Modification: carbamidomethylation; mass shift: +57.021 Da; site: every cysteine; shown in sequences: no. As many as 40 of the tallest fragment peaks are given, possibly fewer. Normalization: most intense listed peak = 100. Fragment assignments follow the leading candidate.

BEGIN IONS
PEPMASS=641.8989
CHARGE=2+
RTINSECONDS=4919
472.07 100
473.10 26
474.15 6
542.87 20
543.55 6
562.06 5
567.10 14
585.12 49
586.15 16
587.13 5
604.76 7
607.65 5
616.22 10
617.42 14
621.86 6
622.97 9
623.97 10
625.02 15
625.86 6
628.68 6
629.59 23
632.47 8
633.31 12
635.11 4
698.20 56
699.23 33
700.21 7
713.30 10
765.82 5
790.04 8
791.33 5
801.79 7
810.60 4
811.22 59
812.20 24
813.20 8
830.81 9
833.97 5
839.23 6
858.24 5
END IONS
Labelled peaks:
ion	m/z
y5	585.12
y6	698.20
y9^2	542.87
y4 or b4	472.07
b5-H2O or y5-H2O	567.10
y7 or b7	811.22
y5 isotope	586.15
y6 isotope	699.23
Call: VVWSLLLPSLR - very likely, 95%
Modifications: none
Chemical formula: C62H103N15O14
Intensity explained: 55%

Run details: The proteins underwent trypsin digestion. Fragmentation technique: CID. Fragments were measured at unit resolution, so match them within 0.5 m/z.